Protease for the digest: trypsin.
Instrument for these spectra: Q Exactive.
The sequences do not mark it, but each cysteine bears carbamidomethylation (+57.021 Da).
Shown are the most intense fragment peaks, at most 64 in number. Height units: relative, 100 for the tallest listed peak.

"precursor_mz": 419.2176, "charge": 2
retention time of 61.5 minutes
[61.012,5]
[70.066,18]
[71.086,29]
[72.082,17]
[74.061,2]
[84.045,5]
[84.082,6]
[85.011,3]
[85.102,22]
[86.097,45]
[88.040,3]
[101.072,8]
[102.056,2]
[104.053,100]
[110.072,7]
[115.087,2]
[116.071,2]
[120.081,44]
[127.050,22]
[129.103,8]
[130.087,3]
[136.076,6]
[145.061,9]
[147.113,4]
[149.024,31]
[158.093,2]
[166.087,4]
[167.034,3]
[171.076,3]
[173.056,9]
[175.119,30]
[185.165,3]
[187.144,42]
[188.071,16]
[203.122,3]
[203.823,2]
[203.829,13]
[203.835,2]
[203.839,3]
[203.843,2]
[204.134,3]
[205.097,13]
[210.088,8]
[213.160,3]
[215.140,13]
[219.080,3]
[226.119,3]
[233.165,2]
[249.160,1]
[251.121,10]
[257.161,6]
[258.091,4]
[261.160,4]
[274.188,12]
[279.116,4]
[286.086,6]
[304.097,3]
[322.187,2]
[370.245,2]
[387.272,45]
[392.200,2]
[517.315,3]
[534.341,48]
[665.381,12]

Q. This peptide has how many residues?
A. 7 residues long.

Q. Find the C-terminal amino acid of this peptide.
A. Arginine [R].

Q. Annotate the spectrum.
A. 175.119 [y(1) +R], 274.188 [y(2) +V], 387.272 [y(3) +L], 534.341 [y(4) +F], 665.381 [y(5) +M], 173.056 [b(2) +GD], 304.097 [b(3) +M], 158.093 [y(1)-NH3], 257.161 [y(2)-NH3], 370.245 [y(3)-NH3], 517.315 [y(4)-NH3], 286.086 [b(3)-H2O], 145.061 [a(2)], 185.165 [int. LV-CO], 213.160 [int. LV], 233.165 [int. FL-CO], 251.121 [int. MF-CO], 261.160 [int. FL], 279.116 [int. MF], 392.200 [int. MFL], 72.082 [Imm-V], 86.097 [Imm-L/I], 88.040 [Imm-D], 104.053 [Imm-M], 120.081 [Imm-F]

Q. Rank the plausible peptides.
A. GDMFLVR (99%)

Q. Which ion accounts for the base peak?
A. The ion Imm-M accounts for m/z 104.053: the immonium ion of methionine.

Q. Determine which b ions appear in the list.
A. b2 and b3.